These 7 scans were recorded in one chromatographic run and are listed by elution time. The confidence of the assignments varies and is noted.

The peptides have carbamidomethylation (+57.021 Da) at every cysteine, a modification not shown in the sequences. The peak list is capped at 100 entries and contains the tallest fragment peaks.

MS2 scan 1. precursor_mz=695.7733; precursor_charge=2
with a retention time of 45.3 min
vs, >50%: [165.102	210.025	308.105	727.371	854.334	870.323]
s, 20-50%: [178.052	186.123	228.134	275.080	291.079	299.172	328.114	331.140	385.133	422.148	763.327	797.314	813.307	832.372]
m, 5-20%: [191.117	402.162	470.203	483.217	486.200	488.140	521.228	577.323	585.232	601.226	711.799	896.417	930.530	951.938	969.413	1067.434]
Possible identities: {"FCNVGP[+15.9949]DDCYK": 0.70}
Observed mass: 1389.532 Da
Marked peaks: 308.105 = b2; 422.148 = b3; 470.203 = y3; 585.232 = y4; 813.307 = y6; 870.323 = y7

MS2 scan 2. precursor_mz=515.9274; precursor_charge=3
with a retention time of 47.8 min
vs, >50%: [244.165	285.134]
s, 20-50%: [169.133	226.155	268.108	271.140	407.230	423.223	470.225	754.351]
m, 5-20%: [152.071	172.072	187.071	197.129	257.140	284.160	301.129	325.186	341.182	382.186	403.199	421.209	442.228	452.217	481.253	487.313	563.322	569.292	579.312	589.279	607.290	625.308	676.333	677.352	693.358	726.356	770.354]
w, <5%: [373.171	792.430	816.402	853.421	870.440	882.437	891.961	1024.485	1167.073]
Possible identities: unassigned
Observed mass: 1544.760 Da

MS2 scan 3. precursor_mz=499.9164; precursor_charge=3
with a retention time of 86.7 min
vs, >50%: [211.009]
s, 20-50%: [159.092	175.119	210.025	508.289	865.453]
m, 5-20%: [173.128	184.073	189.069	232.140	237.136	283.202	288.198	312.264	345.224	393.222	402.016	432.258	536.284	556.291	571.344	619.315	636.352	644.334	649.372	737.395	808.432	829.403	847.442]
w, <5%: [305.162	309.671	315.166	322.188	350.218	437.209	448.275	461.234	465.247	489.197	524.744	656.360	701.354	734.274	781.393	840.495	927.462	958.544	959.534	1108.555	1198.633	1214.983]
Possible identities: {"GMVTGWGATQYLGR at M+1": 0.99}
Mods: none; Cleavages seen: 10 of 13; Observed mass: 1496.727 Da (M+1 peak)
Marked peaks: 159.092 = W immonium; 175.119 = y1; 189.069 = b2; 232.140 = y2; 345.224 = y3; 508.289 = y4; 619.315 = y5-NH3; 636.352 = y5; 737.395 = y6; 808.432 = y7; 847.442 = y8-H2O; 865.453 = y8; 1108.555 = y10

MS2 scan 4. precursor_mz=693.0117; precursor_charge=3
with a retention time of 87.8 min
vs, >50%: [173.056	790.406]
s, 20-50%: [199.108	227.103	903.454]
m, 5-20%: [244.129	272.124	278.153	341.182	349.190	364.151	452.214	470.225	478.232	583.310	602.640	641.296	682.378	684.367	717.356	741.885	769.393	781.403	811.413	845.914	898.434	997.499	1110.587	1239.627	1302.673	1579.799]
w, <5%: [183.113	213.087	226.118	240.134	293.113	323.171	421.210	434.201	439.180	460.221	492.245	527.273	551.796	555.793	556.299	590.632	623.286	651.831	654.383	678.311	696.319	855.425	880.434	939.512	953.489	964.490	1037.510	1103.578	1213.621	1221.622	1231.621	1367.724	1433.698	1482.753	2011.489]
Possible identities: {"KDYSFITQTLQEERYR": 0.30, "GDIGVDGNLGDPGPVGYRGMK at M+3": 0.10}
Observed mass: 2076.013 Da
Marked peaks (best match): 226.118 = b2-H2O; 227.103 = b2-NH3; 244.129 = b2; 492.245 = b8++; 623.286 = b5-H2O; 641.296 = b5; 855.425 = b7; 880.434 = y6

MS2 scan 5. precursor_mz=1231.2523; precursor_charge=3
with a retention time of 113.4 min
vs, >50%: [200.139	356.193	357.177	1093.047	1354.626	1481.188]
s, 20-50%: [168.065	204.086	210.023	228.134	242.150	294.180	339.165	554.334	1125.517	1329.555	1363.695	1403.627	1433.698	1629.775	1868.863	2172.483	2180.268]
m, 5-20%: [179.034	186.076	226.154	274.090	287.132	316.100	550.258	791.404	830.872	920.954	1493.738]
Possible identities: {"NIQLDFPGVPSHLDAAVECPKGECN[+0.9840]SDSVLFFK": 0.50}
Observed mass: 3690.735 Da
Marked peaks: 200.139 = a2; 226.154 = internal PK; 228.134 = b2; 242.150 = internal IQ; 294.180 = y2; 339.165 = b3-NH3; 356.193 = b3; 357.177 = internal QLD; 554.334 = y4; 1329.555 = y11-NH3; 1354.626 = y24++; 1403.627 = y12; 1481.188 = y27++

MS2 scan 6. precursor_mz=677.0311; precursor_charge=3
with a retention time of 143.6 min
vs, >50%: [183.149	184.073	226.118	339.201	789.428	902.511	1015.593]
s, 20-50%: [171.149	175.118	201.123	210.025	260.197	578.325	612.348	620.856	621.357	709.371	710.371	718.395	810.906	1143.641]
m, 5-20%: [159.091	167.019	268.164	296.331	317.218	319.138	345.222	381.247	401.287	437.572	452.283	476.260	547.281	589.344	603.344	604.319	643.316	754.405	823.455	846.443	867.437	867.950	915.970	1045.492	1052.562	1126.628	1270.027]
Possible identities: {"VVPLGLNTYDLIMNFGIK, carrying a sodium ion in place of a proton (+21.982 Da) at an undetermined site": 0.40}
Observed mass: 2028.071 Da
Marked peaks: 171.149 = a2; 260.197 = y2; 317.218 = y3; 578.325 = y5; 709.371 = y6; 810.906 = y14++; 867.437 = y15++; 915.970 = y16++

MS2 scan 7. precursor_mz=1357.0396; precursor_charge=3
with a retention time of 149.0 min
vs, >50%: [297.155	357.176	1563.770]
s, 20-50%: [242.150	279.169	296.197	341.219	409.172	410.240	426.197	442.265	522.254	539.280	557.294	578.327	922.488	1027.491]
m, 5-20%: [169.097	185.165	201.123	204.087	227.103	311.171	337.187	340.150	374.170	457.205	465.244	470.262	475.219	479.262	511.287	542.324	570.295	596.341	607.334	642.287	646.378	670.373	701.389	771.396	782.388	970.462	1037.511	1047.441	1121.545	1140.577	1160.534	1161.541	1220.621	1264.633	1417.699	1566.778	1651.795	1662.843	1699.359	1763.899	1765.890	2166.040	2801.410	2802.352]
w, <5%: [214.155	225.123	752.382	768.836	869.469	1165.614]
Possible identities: {"LQDISIPAQISVPEFTILSSYTVPAMNIDFEEIKEK at M+3": 0.65, "LQDISIPAQ[+0.9840]ISVPEFTILSSYTVPAMNIDFEEIKEK at M+2": 0.25}
Observed mass: 4068.097 Da (M+3 peak)
Marked peaks (best match): 214.155 = a2; 225.123 = b2-NH3; 242.150 = b2; 297.155 = internal PAQ; 340.150 = b3-NH3; 357.176 = b3; 374.170 = internal PEF; 410.240 = internal IPAQ; 442.265 = a4; 470.262 = b4; 475.219 = internal PEFT; 539.280 = b5-H2O; 557.294 = b5; 596.341 = internal PAQISV; 642.287 = internal PAMNID; 646.378 = y5; 670.373 = b6; 701.389 = internal PEFTIL; 782.388 = y13++; 922.488 = y7; 1037.511 = y8; 1264.633 = y10; 1563.770 = y13; 1662.843 = y14; 1763.899 = y15; 2801.410 = y24

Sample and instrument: The sample is from Salmo salar. Plasma diluted to 40 µg protein, in-solution trypsin digestion, ZipTip C18 cleanup; nanoLC on 50 cm Acclaim PepMap C18 coupled to Q Exactive, DDA top-10 HCD, label-free MS1 quantification with MaxQuant. Experimental condition: material: blood plasma. The protease used was trypsin. MS instrument: Q Exactive.